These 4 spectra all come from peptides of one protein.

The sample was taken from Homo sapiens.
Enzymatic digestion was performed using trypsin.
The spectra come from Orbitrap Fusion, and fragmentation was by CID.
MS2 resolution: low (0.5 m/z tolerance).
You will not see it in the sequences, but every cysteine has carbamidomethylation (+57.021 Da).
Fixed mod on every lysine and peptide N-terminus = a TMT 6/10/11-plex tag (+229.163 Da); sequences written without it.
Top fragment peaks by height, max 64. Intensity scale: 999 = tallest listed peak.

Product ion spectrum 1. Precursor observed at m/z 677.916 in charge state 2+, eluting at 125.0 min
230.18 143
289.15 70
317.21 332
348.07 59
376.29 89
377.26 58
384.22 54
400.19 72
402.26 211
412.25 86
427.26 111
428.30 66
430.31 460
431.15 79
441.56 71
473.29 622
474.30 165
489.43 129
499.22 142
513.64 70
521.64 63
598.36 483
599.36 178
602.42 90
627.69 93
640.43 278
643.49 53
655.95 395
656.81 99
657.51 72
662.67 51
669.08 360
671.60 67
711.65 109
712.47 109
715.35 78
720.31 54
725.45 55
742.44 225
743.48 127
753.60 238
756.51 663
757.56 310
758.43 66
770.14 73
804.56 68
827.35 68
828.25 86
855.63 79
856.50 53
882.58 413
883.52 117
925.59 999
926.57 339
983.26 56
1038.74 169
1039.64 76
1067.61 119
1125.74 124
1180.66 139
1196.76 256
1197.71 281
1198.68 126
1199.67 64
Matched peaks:
| m/z | ion |
|---|---|
| 473.29 | y4 |
| 602.42 | y5 +E |
| 715.35 | y6 +L |
| 925.59 | y8 +PL |
| 1038.74 | y9 +L |
| 317.21 | b1 +S |
| 430.31 | b2 +L |
| 640.43 | b4 +PL |
| 753.60 | b5 +L |
| 882.58 | b6 +E |
| 1067.61 | b8 +GQ |
| 1180.66 | b9 +I |
| 412.25 | b2-H2O |
| 289.15 | a1 |
| 402.26 | a2 |
| 499.22 | a3 |
| 725.45 | a5 |
| 669.08 | precursor-H2O 2+ |
| 431.15 | b2 isotope |
| 474.30 | y4 isotope |
| 883.52 | b6 isotope |
| 926.57 | y8 isotope |
Possible peptides:
#1 SLPLLEGQIR, 0.99

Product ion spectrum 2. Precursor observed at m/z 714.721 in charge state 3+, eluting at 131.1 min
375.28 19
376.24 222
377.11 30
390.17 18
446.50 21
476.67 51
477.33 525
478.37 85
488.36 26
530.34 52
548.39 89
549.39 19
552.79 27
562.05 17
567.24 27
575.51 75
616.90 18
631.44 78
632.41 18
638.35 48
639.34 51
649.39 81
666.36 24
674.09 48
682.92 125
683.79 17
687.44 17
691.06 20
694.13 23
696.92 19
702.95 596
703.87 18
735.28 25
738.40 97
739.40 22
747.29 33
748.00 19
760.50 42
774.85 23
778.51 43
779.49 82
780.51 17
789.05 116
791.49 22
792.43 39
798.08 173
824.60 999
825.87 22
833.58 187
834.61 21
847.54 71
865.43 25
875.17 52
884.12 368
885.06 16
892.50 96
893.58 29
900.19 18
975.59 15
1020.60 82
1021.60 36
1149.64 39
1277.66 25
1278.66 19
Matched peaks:
| m/z | ion |
|---|---|
| 376.24 | y1 +K |
| 477.33 | y2 +T |
| 548.39 | y3 +A |
| 649.39 | y4 +T |
| 778.51 | y5 +E |
| 865.43 | y6 +S |
| 666.36 | b3 +YSW |
| 779.49 | b4 +L |
| 892.50 | b5 +L |
| 1020.60 | b6 +Q |
| 1149.64 | b7 +E |
| 575.51 | b7 2+ |
| 1277.66 | b8 +Q |
| 639.34 | b8 2+ |
| 747.29 | b10 2+ +SE |
| 798.08 | b11 2+ +T |
| 833.58 | b12 2+ +A |
| 884.12 | b13 2+ +T |
| 530.34 | y3-H2O |
| 631.44 | y4-H2O |
| 760.50 | y5-H2O |
| 847.54 | y6-H2O |
| 488.36 | y7-H2O 2+ |
| 552.79 | y8-H2O 2+ |
| 738.40 | b10-H2O 2+ |
| 789.05 | b11-H2O 2+ |
| 824.60 | b12-H2O 2+ |
| 638.35 | a3 |
| 377.11 | y1 isotope |
| 478.37 | y2 isotope |
| 549.39 | y3 isotope |
| 632.41 | y4-H2O isotope |
| 780.51 | b4 isotope |
| 893.58 | b5 isotope |
| 1021.60 | b6 isotope |
| 1278.66 | b8 isotope |
Possible peptides:
#1 YSWLLQEQSETATK, 0.99

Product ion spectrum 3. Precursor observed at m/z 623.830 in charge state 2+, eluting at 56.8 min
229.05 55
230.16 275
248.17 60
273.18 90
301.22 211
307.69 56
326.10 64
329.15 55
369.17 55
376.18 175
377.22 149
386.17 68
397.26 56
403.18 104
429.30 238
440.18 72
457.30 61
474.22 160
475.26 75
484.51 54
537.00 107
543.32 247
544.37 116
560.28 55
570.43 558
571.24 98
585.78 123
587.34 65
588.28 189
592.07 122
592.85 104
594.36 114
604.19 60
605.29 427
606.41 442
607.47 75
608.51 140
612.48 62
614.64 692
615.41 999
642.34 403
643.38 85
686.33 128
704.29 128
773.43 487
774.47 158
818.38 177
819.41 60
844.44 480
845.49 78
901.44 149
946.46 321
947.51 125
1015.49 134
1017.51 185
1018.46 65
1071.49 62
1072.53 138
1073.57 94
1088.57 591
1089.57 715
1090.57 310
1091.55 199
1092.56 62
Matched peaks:
| m/z | ion |
|---|---|
| 403.18 | y4 |
| 474.22 | y5 +A |
| 605.29 | y6 +M |
| 704.29 | y7 +V |
| 818.38 | y8 +N |
| 946.46 | y9 +Q |
| 301.22 | b1 +A |
| 429.30 | b2 +Q |
| 543.32 | b3 +N |
| 642.34 | b4 +V |
| 773.43 | b5 +M |
| 844.44 | b6 +A |
| 901.44 | b7 +G |
| 1015.49 | b8 +N |
| 1072.53 | b9 +G |
| 329.15 | y3-NH3 |
| 386.17 | y4-NH3 |
| 457.30 | y5-NH3 |
| 587.34 | y6-H2O |
| 588.28 | y6-NH3 |
| 686.33 | y7-H2O |
| 273.18 | a1 |
| 614.64 | precursor-H2O 2+ |
| 544.37 | b3 isotope |
| 643.38 | b4 isotope |
| 774.47 | b5 isotope |
| 819.41 | y8 isotope |
| 845.49 | b6 isotope |
| 947.51 | y9 isotope |
| 1073.57 | b9 isotope |
Possible peptides:
#1 AQNVMAGNGR, 0.99

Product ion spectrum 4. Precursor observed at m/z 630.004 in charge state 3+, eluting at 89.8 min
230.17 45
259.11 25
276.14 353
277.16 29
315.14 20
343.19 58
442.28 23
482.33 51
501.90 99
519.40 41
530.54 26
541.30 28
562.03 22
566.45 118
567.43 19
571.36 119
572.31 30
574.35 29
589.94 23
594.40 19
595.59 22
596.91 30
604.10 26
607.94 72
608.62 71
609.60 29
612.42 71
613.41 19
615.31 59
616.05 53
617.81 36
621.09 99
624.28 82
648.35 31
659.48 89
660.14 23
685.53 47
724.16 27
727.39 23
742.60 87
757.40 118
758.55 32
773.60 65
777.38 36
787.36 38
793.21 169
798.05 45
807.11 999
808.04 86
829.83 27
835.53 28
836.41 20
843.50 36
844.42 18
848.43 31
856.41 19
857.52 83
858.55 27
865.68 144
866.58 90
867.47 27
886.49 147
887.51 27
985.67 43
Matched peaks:
| m/z | ion |
|---|---|
| 276.14 | y2 +TR |
| 648.35 | y5 +ENE |
| 501.90 | y8 2+ +VVR |
| 566.45 | y9 2+ +E |
| 659.48 | y11 2+ +GE |
| 343.19 | b1 +L |
| 442.28 | b2 +V |
| 571.36 | b3 +E |
| 757.40 | b5 +GE |
| 886.49 | b6 +E |
| 621.09 | b9 2+ +VVR |
| 685.53 | b10 2+ +E |
| 742.60 | b11 2+ +N |
| 807.11 | b12 2+ +E |
| 857.52 | b13 2+ +T |
| 259.11 | y2-NH3 |
| 787.36 | y6-NH3 |
| 624.28 | precursor-H2O 3+ |
| 572.31 | b3 isotope |
| 758.55 | b5 isotope |
| 887.51 | b6 isotope |
Possible peptides:
#1 LVEGEEVVRENETR, 0.99

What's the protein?
Interferon-induced GTP-binding protein Mx2 (MX2, P20592).

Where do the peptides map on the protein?
AQNVMAGNGR (193-202), SLPLLEGQIR (385-394), LVEGEEVVRENETR (436-449), YSWLLQEQSETATK (675-688).

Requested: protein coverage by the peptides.
Coverage: 48 of 715 residues, 7%.